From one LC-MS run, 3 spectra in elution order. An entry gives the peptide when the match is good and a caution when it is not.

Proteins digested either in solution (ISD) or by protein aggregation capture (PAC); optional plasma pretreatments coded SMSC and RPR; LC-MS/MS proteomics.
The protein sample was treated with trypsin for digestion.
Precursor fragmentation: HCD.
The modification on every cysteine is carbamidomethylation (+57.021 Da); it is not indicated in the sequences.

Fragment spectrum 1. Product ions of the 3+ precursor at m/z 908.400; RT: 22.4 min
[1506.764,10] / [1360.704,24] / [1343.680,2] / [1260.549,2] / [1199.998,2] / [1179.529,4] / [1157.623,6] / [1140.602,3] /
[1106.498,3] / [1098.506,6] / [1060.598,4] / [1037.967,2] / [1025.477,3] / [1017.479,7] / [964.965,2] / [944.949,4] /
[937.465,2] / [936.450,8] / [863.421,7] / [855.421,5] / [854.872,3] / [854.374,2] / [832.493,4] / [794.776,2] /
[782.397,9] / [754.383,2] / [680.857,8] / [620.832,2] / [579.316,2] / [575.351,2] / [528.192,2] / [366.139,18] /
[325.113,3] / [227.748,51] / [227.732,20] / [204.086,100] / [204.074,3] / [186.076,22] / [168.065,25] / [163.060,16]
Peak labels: none made
Peptide call: unknown

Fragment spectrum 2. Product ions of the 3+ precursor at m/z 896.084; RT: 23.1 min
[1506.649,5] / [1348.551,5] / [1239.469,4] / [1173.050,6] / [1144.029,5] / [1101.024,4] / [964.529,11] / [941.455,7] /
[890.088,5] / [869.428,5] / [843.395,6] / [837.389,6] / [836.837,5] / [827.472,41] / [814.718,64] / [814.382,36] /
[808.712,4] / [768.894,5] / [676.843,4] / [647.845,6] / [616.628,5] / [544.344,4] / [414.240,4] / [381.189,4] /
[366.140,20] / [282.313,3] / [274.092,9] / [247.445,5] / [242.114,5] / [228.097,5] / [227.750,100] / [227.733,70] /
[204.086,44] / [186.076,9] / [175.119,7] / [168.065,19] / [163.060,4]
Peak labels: 175.119: y1 +R; 827.472: y9; 414.240: y9^2+; 964.529: y10 +H; 647.845: y14^2+; 768.894: y18^2+; 869.428: y20^2+ +NS; 941.455: y22^2+ +GS; 1144.029: y27^2+; 814.382: y29^3+ +PG; 843.395: y30^3+ +S; 228.097: b3-H2O; 890.088: precursor-H2O^3+; 814.718: y29^3+ iso1
Peptide call: ASSPGSGSSSGSNSGGAGSGSVHPGGTAGVLR - strong, 90%
Molecular formula: C105H172N38O45 | Stretches of unproven order: A1-S2, P4-G5, S6-S10, G11-S12, N13-S14, G15-G18, S19-V22, P24-L31

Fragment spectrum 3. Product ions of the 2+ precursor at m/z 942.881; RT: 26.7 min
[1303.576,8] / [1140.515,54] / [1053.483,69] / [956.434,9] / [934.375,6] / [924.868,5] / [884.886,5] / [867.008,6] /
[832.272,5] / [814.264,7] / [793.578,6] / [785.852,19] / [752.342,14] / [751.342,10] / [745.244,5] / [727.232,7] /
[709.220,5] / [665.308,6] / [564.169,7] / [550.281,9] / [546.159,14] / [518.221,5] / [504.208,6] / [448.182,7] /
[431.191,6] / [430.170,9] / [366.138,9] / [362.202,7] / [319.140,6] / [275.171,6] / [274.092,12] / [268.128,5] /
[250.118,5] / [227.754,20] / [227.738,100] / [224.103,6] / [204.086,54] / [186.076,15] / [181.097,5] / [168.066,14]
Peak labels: 275.171: y3 +GAK; 362.202: y4 +S; 550.281: y6 +ST; 665.308: y7 +D; 752.342: y8 +S; 956.434: y10 +GF; 1053.483: y11 +P; 1140.515: y12 +S; 1303.576: y13 +Y; 751.342: y15^2+ +PT; 745.244: b6; 832.272: b7 +S; 785.852: y16-H3PO4^2+; 564.169: b5-H2O; 727.232: b6-H2O; 814.264: b7-H2O; 504.208: int(PGFSD)
Peptide call: ESS[+79.9663]PTYSPGFSDSTSGAK - strong, 95%
Molecular formula: C76H114N19O35P | Stretches of unproven order: E1-S3, P4-T5, G9-F10, S13-T14, G16-K18